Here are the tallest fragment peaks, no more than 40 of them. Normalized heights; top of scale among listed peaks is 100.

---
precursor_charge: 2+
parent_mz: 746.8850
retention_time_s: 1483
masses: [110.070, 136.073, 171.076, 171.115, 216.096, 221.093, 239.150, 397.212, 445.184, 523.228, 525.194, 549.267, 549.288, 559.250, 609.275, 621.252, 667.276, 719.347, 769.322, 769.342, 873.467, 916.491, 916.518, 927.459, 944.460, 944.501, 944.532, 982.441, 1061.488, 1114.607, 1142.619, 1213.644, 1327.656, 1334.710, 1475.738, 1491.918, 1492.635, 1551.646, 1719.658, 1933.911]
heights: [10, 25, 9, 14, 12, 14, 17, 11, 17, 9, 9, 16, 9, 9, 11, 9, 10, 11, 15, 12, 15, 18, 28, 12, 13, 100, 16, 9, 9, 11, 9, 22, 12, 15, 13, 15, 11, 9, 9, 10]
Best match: DAVLRFNGAPTANF - 0.90
Molecular formula: C67H101N19O20
Precursor mass error: +5.6 ppm
Protein: Beta-galactoside alpha-2,6-sialyltransferase 1 (ST6GAL1, P15907)
Protein positions: 206-219
Observed mass: 1491.755 Da
Peak identities: y5 (549.267), b8 (873.467), a9 (916.518), b9-17 (927.459), b9 (944.501), a11 (1114.607), b11 (1142.619), b12 (1213.644), b13 (1327.656)

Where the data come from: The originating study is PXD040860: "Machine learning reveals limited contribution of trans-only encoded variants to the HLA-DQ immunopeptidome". Organism: Homo sapiens. Experimental condition: run type: fraction series; strain: IHW09061; material: HLA-homozygous B lymphoblastoid cells; medium: RPMI with 15% fetal bovine serum and sodium pyruvate; extract: HLA-DQ-bound peptides (SPVL3 antibody affinity eluate); fraction: RP-HPLC fraction 22. No protease step here; the peptides were measured undigested. Instrument of acquisition: TripleTOF 5600.